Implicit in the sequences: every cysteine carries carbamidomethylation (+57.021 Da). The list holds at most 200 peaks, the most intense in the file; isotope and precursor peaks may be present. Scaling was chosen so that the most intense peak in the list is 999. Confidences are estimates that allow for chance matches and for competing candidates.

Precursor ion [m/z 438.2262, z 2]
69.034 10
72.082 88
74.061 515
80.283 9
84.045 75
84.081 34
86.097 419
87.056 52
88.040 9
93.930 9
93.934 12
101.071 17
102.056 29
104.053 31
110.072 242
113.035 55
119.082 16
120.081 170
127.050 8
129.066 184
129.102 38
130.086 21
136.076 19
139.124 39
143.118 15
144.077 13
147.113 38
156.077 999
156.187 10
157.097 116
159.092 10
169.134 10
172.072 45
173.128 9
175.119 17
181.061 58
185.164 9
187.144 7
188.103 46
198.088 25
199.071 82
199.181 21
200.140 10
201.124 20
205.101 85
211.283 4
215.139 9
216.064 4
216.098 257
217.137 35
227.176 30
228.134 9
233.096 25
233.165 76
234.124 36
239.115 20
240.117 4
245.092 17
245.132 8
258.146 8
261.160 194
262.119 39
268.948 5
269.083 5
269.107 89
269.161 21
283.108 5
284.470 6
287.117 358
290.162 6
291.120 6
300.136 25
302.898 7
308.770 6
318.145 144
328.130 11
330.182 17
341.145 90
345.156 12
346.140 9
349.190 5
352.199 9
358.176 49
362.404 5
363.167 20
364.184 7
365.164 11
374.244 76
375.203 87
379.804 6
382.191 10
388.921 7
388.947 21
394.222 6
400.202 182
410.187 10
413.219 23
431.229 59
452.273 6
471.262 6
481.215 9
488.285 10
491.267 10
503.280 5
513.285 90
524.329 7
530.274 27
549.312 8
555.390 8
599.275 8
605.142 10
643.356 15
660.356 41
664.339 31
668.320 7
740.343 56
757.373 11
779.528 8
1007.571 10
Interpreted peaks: 74.061 a1, 86.097 Imm-L/I, 87.056 Imm-N, 104.053 Imm-M, 110.072 Imm-H, 120.081 Imm-F, 156.077 y1, 188.103 a2, 198.088 b2-H2O, 199.071 b2-NH3, 199.181 int(LL-CO), 216.098 b2, 217.137 int(LM-CO), 227.176 int(LL), 233.165 int(FL-CO), 234.124 int(NF-CO), 245.132 int(LM), 261.160 int(FL), 262.119 int(NF), 269.107 y2-H2O, 287.117 y2, 345.156 b3-H2O, 346.140 b3-NH3, 363.167 b3, 374.244 int(FLL), 375.203 int(NFL), 382.191 y3-H2O, 400.202 y3, 488.285 int(NFLL), 513.285 y4, 660.356 y5, 757.373 y6-NH3
Putative peptide: TNFLLMH - confident
Backbone bonds with an ion: 5 of 6
Cleavage: one end was not made by the enzyme
Order not shown by the fragments: T1-N2

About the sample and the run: Conditions of this sample: organism: Treponema phagedenis; material: cell pellet. Digest: trypsin. Instrument = Q Exactive.